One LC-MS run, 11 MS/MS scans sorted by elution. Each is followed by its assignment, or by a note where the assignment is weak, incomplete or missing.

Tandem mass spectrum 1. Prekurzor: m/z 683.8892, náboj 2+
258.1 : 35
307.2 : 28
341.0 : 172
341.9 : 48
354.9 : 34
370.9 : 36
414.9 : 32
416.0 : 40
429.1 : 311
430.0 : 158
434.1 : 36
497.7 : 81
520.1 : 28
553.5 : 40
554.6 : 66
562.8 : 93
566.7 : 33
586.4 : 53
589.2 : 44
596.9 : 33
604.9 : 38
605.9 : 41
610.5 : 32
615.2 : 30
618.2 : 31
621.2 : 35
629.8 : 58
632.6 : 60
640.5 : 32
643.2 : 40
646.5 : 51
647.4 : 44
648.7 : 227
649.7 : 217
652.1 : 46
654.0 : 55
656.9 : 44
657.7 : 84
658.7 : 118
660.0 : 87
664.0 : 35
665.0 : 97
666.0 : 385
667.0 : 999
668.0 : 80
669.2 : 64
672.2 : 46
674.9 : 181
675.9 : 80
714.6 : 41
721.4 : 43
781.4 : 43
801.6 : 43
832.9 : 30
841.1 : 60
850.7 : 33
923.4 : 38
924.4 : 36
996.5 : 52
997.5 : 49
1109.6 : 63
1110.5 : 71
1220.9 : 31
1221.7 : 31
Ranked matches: {"[+57.0215]-VTGESHIGGVLLK": "speculative"}
Annotation: 586.4 = y6; 923.4 = y9; 1109.6 = y11; 258.1 = b2; 781.4 = b7; 497.7 = b10++; 674.9 = p-H2O++

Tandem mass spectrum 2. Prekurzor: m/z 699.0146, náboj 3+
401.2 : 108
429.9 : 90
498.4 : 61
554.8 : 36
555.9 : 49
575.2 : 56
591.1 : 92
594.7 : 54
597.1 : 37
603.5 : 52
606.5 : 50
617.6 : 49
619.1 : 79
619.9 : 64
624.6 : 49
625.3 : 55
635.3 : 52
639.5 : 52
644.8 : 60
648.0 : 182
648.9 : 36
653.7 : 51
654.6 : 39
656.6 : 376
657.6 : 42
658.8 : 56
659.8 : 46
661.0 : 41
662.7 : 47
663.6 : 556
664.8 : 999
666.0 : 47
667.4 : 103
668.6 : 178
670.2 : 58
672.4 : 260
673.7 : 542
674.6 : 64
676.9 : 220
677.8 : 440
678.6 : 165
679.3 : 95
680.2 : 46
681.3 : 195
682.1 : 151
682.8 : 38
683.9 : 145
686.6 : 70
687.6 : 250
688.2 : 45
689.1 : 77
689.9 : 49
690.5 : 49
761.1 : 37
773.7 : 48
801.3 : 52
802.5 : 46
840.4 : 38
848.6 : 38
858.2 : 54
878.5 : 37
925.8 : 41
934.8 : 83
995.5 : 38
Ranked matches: {"[+57.0215]-GILNQHQFLEGPEGTGNAR": "speculative", "GILNQH[+57.0215]QFLEGPEGTGNAR": "speculative"}
Annotation (top candidate): 575.2 = y6; 801.3 = y8; 401.2 = y8++; 429.9 = y9++; 934.8 = y17++; 995.5 = b8; 648.0 = b11++; 679.3 = y13-H2O++; 687.6 = b12-H2O++

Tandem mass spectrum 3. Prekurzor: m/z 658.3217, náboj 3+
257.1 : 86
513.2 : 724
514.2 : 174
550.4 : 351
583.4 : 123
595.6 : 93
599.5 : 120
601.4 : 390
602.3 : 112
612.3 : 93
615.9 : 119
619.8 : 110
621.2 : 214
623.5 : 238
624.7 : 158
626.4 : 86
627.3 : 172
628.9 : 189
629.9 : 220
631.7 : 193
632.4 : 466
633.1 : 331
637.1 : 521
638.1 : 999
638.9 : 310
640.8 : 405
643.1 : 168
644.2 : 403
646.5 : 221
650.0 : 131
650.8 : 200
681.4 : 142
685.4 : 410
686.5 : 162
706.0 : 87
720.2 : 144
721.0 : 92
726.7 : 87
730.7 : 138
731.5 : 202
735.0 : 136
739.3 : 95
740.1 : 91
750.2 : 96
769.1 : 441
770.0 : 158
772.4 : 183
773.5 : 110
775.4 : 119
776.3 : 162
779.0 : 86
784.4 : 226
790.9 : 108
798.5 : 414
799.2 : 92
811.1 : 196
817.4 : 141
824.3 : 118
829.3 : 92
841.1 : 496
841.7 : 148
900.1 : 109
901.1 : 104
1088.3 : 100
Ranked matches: {"[+57.0215]-IILDC[+57.0215]GEDDLC[+57.0215]VPQLR": "speculative", "IILD[+57.0215]C[+57.0215]GEDDLC[+57.0215]VPQLR": "speculative"}
Annotation (top candidate): 513.2 = y4; 612.3 = y5; 772.4 = y6; 731.5 = y12++; 1088.3 = b9; 601.4 = b10++; 681.4 = b11++; 900.1 = b15++; 514.2 = y4 isotope; 773.5 = y6 isotope

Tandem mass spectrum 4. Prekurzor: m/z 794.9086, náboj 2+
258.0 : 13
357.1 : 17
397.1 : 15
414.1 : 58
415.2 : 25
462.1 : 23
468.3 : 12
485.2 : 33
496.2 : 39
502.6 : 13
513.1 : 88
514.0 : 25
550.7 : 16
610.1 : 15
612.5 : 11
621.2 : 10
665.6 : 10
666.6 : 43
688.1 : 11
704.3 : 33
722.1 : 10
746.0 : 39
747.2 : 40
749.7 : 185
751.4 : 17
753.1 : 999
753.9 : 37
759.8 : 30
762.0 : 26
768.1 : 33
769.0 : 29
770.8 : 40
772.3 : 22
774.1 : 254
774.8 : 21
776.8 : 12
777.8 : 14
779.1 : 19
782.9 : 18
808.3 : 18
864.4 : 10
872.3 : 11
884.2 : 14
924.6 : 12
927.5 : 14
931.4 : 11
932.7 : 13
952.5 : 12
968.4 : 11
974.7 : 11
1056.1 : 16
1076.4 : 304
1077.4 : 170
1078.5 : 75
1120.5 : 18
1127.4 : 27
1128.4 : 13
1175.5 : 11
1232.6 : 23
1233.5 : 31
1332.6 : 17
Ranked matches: {"[+57.0215]-AEVGVPAEFGIWTR": "tentative", "AE[+57.0215]VGVPAEFGIWTR": "speculative"}
Annotation (top candidate): 462.1 = y3; 1076.4 = y9; 1232.6 = y11; 414.1 = b4; 513.1 = b5; 1127.4 = b11; 485.2 = a5; 514.0 = b5 isotope; 1077.4 = y9 isotope; 1128.4 = b11 isotope

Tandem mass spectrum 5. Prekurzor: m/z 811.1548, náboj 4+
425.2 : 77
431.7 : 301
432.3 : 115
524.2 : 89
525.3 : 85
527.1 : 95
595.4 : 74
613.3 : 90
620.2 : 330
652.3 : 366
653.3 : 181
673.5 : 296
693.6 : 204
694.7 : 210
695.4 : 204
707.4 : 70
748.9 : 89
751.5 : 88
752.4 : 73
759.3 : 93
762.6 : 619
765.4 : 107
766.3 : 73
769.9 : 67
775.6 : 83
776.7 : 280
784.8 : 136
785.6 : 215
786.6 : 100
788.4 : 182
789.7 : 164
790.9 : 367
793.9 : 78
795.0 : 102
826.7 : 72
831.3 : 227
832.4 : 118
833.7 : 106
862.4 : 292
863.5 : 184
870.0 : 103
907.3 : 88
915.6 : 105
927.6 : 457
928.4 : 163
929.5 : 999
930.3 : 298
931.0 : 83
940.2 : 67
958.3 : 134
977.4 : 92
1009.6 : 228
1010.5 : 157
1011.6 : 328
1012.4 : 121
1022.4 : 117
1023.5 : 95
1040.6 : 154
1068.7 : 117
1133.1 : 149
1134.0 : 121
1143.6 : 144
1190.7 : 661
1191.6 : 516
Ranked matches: {"FILRE[+57.0215]DPAYLHYYDPAGGEDPLGAVHLR": "speculative", "FILRED[+57.0215]PAYLHYYDPAGGEDPLGAVHLR": "speculative", "[+57.0215]-FILREDPAYLHYYDPAGGEDPLGAVHLR": "speculative", "FILREDPAYLH[+57.0215]YYDPAGGEDPLGAVHLR": "speculative"}
Annotation (top candidate): 425.2 = y3; 524.2 = y4; 595.4 = y5; 652.3 = y6; 765.4 = y7; 862.4 = y8; 431.7 = y8++; 977.4 = y9; 694.7 = y14++; 833.7 = y16++; 915.6 = y17++; 1040.6 = y19++; 831.3 = b6; 870.0 = b13++; 927.6 = b14++; 1011.6 = b16++; 1068.7 = b18++; 1133.1 = b19++; 1190.7 = b20++; 653.3 = y6 isotope; 832.4 = b6 isotope; 863.5 = y8 isotope

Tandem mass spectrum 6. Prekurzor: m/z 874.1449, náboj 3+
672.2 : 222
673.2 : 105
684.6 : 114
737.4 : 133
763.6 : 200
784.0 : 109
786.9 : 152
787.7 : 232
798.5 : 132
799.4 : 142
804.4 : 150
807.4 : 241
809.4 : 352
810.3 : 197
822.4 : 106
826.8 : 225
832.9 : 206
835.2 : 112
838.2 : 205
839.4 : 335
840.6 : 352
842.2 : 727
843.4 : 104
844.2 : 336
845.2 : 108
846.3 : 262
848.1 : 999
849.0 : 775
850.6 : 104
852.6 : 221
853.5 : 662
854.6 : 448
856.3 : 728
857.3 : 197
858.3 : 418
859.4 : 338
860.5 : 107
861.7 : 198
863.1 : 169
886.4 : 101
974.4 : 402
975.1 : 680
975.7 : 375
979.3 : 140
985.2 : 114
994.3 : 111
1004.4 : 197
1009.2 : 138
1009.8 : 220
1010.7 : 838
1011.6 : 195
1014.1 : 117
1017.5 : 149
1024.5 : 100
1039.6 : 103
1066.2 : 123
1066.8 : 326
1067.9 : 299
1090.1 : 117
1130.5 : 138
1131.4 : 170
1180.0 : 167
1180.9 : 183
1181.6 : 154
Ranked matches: {"LFVQLAGEDAEISAFELQTILRR as its M+1 isotope": "tentative"}
Annotation: 974.4 = y17++; 1066.8 = y19++; 858.3 = b8

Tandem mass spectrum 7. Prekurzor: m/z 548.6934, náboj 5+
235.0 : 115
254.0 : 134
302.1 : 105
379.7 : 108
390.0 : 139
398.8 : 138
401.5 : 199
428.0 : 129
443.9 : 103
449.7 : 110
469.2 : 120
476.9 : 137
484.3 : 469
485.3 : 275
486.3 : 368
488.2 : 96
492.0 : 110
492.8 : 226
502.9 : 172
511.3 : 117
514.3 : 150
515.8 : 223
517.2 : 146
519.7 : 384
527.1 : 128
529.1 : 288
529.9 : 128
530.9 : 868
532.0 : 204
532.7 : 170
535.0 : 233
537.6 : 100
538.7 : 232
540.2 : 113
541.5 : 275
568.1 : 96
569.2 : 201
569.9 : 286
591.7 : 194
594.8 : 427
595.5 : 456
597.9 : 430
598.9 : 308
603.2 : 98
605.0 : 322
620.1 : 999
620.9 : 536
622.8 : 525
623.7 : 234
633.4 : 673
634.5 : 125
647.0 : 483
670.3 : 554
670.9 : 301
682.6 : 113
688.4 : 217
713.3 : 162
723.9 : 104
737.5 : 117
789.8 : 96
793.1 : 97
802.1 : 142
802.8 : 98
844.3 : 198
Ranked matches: {"DFTPAAQAAFQKVVAGVAAALAHKYH[+57.0215]": "speculative", "DFTPAAQAAFQKVVAGVAAALAH[+57.0215]KYH": "speculative", "DFTPAAQAAFQKVVAGVAAALAHK[+57.0215]YH": "speculative"}
Annotation (top candidate): 484.3 = y8++; 597.9 = y11++; 633.4 = y12++; 647.0 = y18+++; 603.2 = b6; 688.4 = b13++; 802.1 = b16++; 486.3 = y3-H2O; 514.3 = b5-H2O; 235.0 = a2; 713.3 = b7-H2O or y20+++

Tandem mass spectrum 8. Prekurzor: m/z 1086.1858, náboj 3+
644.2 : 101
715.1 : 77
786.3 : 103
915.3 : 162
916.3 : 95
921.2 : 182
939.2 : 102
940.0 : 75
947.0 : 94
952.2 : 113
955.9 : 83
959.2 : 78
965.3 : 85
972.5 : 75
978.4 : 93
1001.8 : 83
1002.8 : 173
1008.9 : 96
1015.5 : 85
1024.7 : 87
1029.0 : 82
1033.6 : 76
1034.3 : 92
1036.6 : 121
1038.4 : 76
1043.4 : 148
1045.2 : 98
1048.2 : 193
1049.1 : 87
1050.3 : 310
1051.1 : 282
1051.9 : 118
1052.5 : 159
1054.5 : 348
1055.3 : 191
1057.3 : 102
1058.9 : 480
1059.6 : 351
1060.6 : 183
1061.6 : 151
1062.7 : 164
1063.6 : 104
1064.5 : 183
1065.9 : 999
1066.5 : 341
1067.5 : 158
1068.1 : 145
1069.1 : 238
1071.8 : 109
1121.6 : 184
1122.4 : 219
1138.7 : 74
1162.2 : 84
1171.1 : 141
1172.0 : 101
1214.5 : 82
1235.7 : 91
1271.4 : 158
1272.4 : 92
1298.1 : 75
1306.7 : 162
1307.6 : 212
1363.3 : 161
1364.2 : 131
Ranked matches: {"C[+57.0215]PSGPGTFTFQTSQGNDIFQAVEAAIQQQK as its M+1 isotope": "tentative"}
Annotation: 644.2 = y5; 1038.4 = y19++; 1052.5 = b10; 1121.6 = b21++; 1171.1 = b22++; 1235.7 = b23++; 1271.4 = b24++; 1306.7 = b25++; 1363.3 = b26++; 786.3 = y7 or b8-H2O

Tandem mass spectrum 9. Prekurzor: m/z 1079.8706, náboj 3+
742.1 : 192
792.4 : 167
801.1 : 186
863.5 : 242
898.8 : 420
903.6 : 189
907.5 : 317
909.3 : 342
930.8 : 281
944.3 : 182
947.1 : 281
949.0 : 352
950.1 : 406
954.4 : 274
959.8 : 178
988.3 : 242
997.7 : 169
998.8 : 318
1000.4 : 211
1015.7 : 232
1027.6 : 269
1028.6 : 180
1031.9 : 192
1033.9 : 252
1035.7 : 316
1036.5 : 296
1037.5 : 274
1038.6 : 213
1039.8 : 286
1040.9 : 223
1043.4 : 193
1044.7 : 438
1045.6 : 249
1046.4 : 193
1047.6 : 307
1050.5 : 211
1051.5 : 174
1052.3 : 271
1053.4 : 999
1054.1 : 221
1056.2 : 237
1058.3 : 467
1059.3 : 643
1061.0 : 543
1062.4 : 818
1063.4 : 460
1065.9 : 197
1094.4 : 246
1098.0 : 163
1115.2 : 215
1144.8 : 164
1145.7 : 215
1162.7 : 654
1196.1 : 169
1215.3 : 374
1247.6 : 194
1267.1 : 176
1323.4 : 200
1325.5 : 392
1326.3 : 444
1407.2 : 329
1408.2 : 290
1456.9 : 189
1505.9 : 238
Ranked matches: {"LLVVYPWTQRYFDSFGDLSSASAIMGN[+0.9840]AK": "fair"}
Annotation: 792.4 = y8; 863.5 = y9; 1325.5 = y24++; 1407.2 = y25++; 1456.9 = y26++; 1044.7 = b17++; 1144.8 = b19++; 1267.1 = b22++; 1247.6 = y13-H2O; 1035.7 = b17-H2O++

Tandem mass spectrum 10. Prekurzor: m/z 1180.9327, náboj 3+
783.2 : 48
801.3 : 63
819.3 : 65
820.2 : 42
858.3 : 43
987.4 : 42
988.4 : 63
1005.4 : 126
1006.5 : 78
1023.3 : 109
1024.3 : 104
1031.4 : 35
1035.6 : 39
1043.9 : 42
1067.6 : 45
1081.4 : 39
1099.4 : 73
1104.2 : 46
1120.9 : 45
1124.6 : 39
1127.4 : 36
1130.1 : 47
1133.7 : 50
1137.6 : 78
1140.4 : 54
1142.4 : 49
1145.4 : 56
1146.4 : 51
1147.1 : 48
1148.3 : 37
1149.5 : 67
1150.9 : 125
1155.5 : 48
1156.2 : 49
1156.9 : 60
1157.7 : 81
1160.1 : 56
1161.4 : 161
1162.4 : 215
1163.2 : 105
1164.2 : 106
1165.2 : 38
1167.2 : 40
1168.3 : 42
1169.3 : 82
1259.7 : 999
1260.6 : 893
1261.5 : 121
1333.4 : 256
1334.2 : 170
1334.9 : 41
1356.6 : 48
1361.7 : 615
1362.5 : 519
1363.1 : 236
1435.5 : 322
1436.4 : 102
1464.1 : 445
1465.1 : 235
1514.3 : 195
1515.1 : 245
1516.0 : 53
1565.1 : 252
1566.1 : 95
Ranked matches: no confident match

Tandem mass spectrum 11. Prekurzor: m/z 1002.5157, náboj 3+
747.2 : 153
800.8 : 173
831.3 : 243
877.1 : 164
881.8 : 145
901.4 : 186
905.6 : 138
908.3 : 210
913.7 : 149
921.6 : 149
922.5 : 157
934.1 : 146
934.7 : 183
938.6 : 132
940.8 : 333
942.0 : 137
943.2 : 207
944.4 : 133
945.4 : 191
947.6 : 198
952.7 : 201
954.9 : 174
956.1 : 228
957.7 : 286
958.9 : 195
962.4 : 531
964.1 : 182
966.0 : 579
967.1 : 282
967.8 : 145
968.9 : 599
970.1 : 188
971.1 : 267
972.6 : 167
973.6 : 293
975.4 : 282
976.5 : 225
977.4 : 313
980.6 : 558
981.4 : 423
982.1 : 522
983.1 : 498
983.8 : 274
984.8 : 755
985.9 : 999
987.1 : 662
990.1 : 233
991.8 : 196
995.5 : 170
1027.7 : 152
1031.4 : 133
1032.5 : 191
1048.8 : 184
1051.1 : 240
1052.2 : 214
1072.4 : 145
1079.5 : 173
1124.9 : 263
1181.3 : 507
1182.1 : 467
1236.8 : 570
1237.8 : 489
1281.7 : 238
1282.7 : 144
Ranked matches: {"EADESLNFEEQILE[+57.0215]AAKSIAAATSALVK": "speculative", "EADESLNFEEQILEAAK[+57.0215]SIAAATSALVK": "speculative"}
Annotation (top candidate): 831.3 = y9; 921.6 = y18++; 985.9 = y19++; 1181.3 = y22++

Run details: Digestion was done with trypsin. Fragmentation was carried out by CID. Fragments were measured at unit resolution, so match them within 0.5 m/z.